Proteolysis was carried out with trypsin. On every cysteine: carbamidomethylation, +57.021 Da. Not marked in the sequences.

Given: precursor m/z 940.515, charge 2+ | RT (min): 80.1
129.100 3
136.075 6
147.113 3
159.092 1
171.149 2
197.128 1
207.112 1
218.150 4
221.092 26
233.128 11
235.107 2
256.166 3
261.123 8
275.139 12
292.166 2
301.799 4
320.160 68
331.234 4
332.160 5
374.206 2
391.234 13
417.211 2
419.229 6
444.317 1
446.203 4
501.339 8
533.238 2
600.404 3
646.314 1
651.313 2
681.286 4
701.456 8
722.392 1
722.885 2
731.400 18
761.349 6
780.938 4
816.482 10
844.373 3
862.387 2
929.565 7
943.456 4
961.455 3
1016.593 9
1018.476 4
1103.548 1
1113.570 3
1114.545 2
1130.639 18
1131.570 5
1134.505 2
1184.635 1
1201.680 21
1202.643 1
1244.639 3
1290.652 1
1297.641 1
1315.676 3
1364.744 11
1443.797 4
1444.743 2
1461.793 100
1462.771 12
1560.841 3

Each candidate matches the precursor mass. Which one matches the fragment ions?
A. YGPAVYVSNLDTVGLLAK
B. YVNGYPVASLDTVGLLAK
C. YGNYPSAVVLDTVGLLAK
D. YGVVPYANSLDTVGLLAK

YGVVPYANSLDTVGLLAK, labeled D. Matched b and y ion counts: 12 for A, 10 for B, 10 for C and 19 for D.

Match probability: 99%
Assigned peaks:
y14+: 1461.793
b3+: 320.160
b2+: 221.092
y12+: 1201.680
y11+: 1130.639
y14++: 731.400
a4+: 391.234
y13+: 1364.744
PY-CO internal: 233.128
y8+: 816.482
y10+: 1016.593
y7+: 701.456
PY internal: 261.123
y5+: 501.339
y9+: 929.565
b4+: 419.229
immonium Y: 136.075
PYA internal: 332.160
y2+: 218.150
y14-H2O+: 1443.797
PYAN internal: 446.203
y15++: 780.938
y3+: 331.234
y6+: 600.404
GVV internal: 256.166
y1+: 147.113
a3+: 292.166
y14-NH3++: 722.885
PYANS internal: 533.238
YA internal: 235.107
y4+: 444.317
YA-CO internal: 207.112
VP internal: 197.128
y14-H2O++: 722.392